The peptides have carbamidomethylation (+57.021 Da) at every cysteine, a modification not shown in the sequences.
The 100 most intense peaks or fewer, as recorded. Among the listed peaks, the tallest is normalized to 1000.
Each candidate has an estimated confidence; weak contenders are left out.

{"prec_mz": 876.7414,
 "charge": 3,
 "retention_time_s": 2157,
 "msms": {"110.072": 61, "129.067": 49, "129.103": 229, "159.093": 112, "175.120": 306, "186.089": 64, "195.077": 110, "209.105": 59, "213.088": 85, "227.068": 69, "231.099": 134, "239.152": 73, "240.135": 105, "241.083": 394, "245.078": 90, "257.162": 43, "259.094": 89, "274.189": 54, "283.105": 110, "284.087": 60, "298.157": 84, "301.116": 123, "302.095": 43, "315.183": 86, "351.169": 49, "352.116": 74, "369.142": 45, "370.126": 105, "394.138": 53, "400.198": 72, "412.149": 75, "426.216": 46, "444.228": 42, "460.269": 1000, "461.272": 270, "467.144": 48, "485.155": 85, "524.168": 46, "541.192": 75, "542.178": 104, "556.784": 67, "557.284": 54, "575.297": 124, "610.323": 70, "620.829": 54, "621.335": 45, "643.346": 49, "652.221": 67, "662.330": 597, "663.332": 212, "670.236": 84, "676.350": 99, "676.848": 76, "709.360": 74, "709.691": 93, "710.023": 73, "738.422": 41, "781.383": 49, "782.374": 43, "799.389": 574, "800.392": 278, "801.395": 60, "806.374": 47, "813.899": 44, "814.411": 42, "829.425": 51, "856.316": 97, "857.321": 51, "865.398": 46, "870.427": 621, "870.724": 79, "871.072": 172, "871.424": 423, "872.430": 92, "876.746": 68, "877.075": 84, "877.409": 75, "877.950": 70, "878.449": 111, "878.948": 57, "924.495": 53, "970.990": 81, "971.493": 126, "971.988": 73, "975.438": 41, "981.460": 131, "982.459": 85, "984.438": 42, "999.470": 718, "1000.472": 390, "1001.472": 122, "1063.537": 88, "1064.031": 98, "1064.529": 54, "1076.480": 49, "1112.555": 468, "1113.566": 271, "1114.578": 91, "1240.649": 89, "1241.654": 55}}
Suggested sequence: EEEDGQWKEEQKLEAHSDWVR, 99%
Modifications: none
Precursor error: +5.2 ppm
Share of listed intensity explained: 81%
Residues the ladder does not order: E3-D4, G5-Q6, W7-K8, E9-Q11
Fragment ions:
110.07  immonium H
159.09  immonium W
175.12  y1
186.09  internal GQ
209.11  internal AH
227.07  internal ED-H2O
231.10  a2
241.08  b2-H2O
245.08  internal ED
257.16  y2-NH3
259.09  b2
274.19  y2
301.12  internal DGQ
315.18  internal WK
370.13  b3-H2O
400.20  y6²⁺
426.22  internal WKE-H2O
444.23  internal WKE
460.27  y3
461.27  y3 iso1
485.16  b4-H2O
542.18  b5-H2O
556.78  y9²⁺
557.28  y4-H2O
575.30  y4
620.83  y10²⁺
621.34  y10²⁺ iso1
662.33  y5
663.33  y5 iso1
670.24  b6-H2O
676.35  y11-NH3²⁺
676.85  y11-NH3²⁺ iso1
781.38  y6-H2O
799.39  y6
800.39  y6 iso1
801.40  y6 iso2
806.37  b13-H2O²⁺
813.90  y13²⁺
856.32  b7-H2O
857.32  b7-H2O iso1
870.43  y7
871.07  p-NH3³⁺
871.42  y7 iso1
872.43  y7 iso2
876.75  p³⁺
877.08  p³⁺ iso1
877.41  p³⁺ iso2
970.99  y15²⁺
971.49  y15²⁺ iso1
971.99  y15²⁺ iso2
975.44  b16-NH3²⁺
981.46  y8-H2O
982.46  y8-H2O iso1
999.47  y8
1000.47  y8 iso1
1001.47  y8 iso2
1063.54  y17²⁺
1064.03  y17²⁺ iso1
1064.53  y17²⁺ iso2
1112.56  y9
1113.57  y9 iso1
1114.58  y9 iso2
1240.65  y10
1241.65  y10 iso1

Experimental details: Sample: Homo sapiens. The protease here was trypsin. The method of fragmentation was HCD.